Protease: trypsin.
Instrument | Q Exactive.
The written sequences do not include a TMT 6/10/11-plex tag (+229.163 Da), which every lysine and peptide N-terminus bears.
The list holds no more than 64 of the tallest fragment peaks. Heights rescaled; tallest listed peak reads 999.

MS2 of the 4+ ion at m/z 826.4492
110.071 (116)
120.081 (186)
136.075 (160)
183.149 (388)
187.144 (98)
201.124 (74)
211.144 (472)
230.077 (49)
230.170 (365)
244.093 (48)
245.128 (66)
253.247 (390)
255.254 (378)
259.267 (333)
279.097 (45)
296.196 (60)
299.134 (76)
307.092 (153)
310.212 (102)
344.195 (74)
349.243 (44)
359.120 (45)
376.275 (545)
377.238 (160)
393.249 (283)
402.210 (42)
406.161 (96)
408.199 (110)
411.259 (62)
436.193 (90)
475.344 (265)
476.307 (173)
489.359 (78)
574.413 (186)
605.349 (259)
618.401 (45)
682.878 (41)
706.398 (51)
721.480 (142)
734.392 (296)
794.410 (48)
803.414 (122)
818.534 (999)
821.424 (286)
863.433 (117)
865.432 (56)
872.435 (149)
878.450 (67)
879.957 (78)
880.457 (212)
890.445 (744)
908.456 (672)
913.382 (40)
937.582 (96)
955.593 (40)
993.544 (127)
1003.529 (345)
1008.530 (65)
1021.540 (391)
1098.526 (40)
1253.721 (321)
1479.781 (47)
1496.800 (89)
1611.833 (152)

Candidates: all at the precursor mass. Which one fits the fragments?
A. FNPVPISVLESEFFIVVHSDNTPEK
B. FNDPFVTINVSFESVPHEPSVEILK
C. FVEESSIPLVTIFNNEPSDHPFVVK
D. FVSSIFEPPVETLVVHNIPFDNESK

C - FVEESSIPLVTIFNNEPSDHPFVVK. Number of matched b and y ions: 3 for A, 3 for B, 15 for C and 5 for D.

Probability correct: 0.98
Fragment matches:
- 110.071: imm(H)
- 120.081: imm(F)
- 183.149: internal-IP-CO
- 201.124: internal-SI
- 211.144: internal-IP
- 230.170: cleaved tag
- 244.093: internal-NE
- 245.128: internal-PF
- 310.212: internal-PLV
- 344.195: internal-PFV
- 349.243: a1
- 376.275: y1
- 377.238: b1
- 411.259: internal-SIPL
- 475.344: y2
- 476.307: b2
- 574.413: y3
- 605.349: b3
- 706.398: a4
- 721.480: y4
- 734.392: b4
- 803.414: b5-H2O
- 818.534: y5
- 821.424: b5
- 879.957: y13++
- 880.457: a6
- 890.445: b6-H2O
- 908.456: b6
- 955.593: y6
- 993.544: a7
- 1003.529: b7-H2O
- 1021.540: b7
- 1479.781: y11-H2O
- 1611.833: y12